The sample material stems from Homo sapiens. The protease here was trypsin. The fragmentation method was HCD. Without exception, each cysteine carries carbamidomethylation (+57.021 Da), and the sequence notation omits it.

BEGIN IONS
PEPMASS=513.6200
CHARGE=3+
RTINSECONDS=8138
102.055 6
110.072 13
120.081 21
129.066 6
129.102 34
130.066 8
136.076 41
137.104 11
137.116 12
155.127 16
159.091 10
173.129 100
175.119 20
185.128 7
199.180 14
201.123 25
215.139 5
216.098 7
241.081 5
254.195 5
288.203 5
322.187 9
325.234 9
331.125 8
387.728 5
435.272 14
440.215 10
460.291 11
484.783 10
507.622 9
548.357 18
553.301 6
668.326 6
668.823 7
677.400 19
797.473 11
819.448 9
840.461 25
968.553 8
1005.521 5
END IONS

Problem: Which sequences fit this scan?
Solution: QESIIKYELLFR, probability 0.90

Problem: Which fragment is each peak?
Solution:
m/z 175.12: y1+ +R
m/z 322.19: y2+ +F
m/z 435.27: y3+ +L
m/z 548.36: y4+ +L
m/z 677.40: y5+ +E
m/z 840.46: y6+ +Y
m/z 968.55: y7+ +K
m/z 484.78: y7++
m/z 241.08: b2-NH3+
m/z 440.22: b4-H2O+
m/z 553.30: b5-H2O+
m/z 507.62: parent-H2O+++
m/z 102.06: E immonium
m/z 120.08: F immonium
m/z 136.08: Y immonium

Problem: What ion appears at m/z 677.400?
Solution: m/z 677.400 is assigned as y5+, that is, the last 5 residues (ELLFR), charge 1+.

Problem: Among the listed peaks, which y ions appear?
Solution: y1, y2, y3, y4, y5, y6 and y7.

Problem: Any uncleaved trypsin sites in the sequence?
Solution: It contains 1, located after K6.